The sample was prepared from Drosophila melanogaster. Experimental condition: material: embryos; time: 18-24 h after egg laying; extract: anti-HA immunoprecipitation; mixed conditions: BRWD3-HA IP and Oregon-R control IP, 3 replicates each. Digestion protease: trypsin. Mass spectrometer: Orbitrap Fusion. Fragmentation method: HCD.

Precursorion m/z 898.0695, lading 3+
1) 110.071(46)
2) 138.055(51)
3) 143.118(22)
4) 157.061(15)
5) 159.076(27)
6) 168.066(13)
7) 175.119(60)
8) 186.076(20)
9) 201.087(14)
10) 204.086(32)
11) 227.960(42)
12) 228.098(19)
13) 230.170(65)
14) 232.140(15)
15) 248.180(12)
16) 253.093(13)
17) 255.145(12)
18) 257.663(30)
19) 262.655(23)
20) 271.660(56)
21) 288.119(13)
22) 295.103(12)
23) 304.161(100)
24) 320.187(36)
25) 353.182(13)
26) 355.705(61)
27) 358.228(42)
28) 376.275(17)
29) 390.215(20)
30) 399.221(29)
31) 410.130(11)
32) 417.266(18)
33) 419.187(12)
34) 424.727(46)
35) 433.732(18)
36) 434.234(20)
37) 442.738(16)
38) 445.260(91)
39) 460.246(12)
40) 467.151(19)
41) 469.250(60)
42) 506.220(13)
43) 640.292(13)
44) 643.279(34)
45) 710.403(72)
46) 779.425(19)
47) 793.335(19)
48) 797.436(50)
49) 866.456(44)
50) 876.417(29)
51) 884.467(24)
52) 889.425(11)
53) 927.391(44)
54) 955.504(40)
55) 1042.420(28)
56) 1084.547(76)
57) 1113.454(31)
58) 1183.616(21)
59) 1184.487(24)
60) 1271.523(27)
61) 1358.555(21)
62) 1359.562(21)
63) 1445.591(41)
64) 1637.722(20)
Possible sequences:
1) [+229.1629]-QSPPASSAEVSSSAADNSM[+15.9949]HSDER: 0.99
Modified residues: a TMT 6/10/11-plex tag on the N-terminus and oxidation on M19
Theoretical neutral mass: 2691.1881 Da
Backbone bonds with an ion: 13 of 23
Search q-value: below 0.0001
Residues whose order the peaks leave open: P3-A5, S11-M19
Peak labels:
ion	m/z
immonium H	110.071
y1	175.119
tag ion	230.170
SAE internal	288.119
y2	304.161
SPPA internal	353.182
b1	358.228
a2	417.266
y3	419.187
b2	445.260
y4	506.220
y5	643.279
b5	710.403
b6-H2O	779.425
b6	797.436
b7-H2O	866.456
b7	884.467
y8-CH4SO	927.391
b8	955.504
y9-CH4SO	1042.420
b9	1084.547
y10-CH4SO	1113.454
b10	1183.616
y11-CH4SO	1184.487
y12-CH4SO	1271.523
y13-CH4SO	1358.555
y13-CH4SO isotope	1359.562
y14-CH4SO	1445.591